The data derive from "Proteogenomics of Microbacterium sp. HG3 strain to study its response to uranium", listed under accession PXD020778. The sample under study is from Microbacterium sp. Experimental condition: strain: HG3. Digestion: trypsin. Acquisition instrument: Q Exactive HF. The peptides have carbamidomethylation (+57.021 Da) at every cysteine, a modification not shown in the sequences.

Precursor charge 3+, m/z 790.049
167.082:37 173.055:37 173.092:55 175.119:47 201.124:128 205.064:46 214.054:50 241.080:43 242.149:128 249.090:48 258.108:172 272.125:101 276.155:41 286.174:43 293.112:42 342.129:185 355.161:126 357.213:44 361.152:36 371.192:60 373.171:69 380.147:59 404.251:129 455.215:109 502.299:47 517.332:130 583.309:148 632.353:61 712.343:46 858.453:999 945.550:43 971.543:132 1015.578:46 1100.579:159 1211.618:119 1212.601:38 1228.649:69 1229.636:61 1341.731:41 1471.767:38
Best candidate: GDVTM[Oxidation]GASYEIQEIPEDLKEK
Est. probability: 99%
Elemental formula: C101H162N24O39S | Calculated mass: 2367.1152 Da | Share of listed intensity explained: 84% | Cleavages seen: 12 of 20 | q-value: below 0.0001 | From protein: Elongation factor G (fusA, A0A4Y4B0X9) | Position in protein: 194-214 | Precursor neutral mass: 2367.125 Da | Residues whose order the peaks leave open: G1-D2, M5-E10, P15-E16, E20-K21
Assignments: 276.16 y2 | 404.25 y3 | 517.33 y4 | 632.35 y5 | 858.45 y7 | 971.54 y8 | 1100.58 y9 | 1228.65 y10 | 1341.73 y11 | 173.06 b2 | 272.13 b3 | 373.17 b4 | 1211.62 y10-17 | 355.16 b4-18 | 201.12 internal VT | 205.06 internal M[Oxidation]G | 242.15 internal IQ | 249.09 internal TM[Oxidation] | 258.11 internal QE | 293.11 internal YE | 342.13 internal PED | 357.21 internal DLK | 371.19 internal EIQ | 380.15 internal SYE | 455.22 internal IPED | 583.31 internal PEDLK